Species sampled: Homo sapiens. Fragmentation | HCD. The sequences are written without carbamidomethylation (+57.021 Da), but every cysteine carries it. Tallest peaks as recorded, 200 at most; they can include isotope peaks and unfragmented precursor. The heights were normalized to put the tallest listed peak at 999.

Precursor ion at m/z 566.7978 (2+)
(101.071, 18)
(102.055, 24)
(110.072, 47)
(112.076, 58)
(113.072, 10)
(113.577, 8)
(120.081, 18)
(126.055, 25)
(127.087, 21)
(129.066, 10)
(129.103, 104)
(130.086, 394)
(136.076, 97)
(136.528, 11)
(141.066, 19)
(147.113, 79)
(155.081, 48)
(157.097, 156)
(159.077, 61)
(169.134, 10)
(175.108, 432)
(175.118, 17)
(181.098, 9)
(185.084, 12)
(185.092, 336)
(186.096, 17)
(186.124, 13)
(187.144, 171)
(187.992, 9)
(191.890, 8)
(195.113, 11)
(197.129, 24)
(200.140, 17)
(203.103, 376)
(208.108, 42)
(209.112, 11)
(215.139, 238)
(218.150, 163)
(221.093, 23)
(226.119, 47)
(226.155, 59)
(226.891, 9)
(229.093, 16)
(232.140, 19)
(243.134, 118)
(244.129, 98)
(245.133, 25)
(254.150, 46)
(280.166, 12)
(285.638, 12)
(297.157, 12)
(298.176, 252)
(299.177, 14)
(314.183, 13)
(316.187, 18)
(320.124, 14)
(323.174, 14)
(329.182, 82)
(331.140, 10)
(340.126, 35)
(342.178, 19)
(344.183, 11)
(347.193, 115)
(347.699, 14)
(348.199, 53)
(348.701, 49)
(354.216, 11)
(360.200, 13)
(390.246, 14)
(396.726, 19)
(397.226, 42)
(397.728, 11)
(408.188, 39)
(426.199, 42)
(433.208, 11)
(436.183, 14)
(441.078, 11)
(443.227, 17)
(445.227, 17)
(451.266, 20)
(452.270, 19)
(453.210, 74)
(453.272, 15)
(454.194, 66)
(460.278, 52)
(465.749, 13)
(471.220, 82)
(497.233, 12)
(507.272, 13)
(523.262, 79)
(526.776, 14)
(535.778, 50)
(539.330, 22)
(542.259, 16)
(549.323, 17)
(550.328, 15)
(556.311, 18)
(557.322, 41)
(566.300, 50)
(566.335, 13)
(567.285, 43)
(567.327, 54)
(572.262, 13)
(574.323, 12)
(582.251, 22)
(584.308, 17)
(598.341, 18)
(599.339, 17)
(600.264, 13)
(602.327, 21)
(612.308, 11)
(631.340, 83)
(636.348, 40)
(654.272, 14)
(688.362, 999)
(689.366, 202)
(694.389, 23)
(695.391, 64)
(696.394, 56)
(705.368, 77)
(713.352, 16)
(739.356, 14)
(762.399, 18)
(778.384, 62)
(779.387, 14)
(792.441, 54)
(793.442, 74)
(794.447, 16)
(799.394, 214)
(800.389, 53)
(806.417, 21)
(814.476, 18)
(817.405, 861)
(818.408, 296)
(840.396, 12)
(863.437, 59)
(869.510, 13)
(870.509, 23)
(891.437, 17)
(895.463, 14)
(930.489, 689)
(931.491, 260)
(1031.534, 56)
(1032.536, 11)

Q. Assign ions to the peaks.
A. 147.113 y1 +K, 218.150 y2 +A, 347.193 y3 +E, 460.278 y4 +L, 574.323 y5 +N, 631.340 y6 +G, 688.362 y7 +G, 817.405 y8 +E, 930.489 y9 +L, 465.749 y9^2, 1031.534 y10 +T, 203.103 b2 +TT, 316.187 b3 +L, 445.227 b4 +E, 129.103 y1-H2O, 130.086 y1-NH3, 200.140 y2-H2O, 329.182 y3-H2O, 556.311 y5-H2O, 799.394 y8-H2O, 507.272 y10-H2O^2, 185.092 b2-H2O, 298.176 b3-H2O, 175.108 a2, 187.144 TL-CO internal, 197.129 TL-H2O internal, 215.139 TL internal, 229.093 GGN internal, 243.134 LE internal, 342.178 GGNL internal, 344.183 TLE internal, 102.055 E immonium, 186.096 b2-H2O M+1, 299.177 b3-H2O M+1, 348.199 y3 M+1, 689.366 y7 M+1, 818.408 y8 M+1, 931.491 y9 M+1, 1032.536 y10 M+1

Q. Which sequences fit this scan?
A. TTLEGGNLEAK - 99%

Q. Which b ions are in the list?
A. b2, b3 and b4.